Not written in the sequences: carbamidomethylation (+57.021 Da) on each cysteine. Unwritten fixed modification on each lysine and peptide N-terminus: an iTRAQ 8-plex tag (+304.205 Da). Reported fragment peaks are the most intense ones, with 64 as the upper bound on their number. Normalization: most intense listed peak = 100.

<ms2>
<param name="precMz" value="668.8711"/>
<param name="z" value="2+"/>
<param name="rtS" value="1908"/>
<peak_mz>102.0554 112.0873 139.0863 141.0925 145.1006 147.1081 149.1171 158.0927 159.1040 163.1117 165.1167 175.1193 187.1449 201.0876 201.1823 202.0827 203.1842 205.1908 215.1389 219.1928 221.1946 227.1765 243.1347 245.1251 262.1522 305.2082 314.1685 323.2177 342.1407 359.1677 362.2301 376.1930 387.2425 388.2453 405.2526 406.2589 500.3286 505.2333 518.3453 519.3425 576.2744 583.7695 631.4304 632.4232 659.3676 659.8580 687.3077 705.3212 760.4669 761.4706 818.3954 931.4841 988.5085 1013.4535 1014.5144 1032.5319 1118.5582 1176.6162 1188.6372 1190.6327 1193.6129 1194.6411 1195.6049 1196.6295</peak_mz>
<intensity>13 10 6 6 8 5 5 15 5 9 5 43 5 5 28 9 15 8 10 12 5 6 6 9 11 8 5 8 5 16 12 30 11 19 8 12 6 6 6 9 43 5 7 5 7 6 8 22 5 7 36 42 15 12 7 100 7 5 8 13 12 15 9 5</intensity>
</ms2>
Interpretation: TLLEAENSR (prob. 99%)
Modifications: only the fixed ones | Elemental formula: C49[13C]7H97N16[15N]O20 | Monoisotopic mass: 1335.7301 Da | Mass error: -1.8 ppm | Bond coverage: 8 of 8 | Residues the ladder does not order: none
Fragment matches:
y(1)	175.1193
y(2)	262.1522
y(3)	376.1930
y(4)	505.2333
y(5)	576.2744
y(6)	705.3212
y(7)	818.3954
y(8)	931.4841
b(1)	406.2589
b(2)	519.3425
b(3)	632.4232
b(4)	761.4706
y(1)-NH3	158.0927
y(2)-NH3	245.1251
y(3)-NH3	359.1677
y(6)-H2O	687.3077
precursor-H2O^2	659.8580
internal LEA	314.1685
E immonium	102.0554
R-NH3 immonium	112.0873

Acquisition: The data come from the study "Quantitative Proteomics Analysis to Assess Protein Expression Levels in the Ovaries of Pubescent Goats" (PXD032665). Taxon: Capra hircus. Conditions of this sample: strain: Anhui white goat; material: ovary; itraq mix: prepubertal and pubertal ovaries. enzyme=trypsin. The spectra were recorded on Q Exactive HF.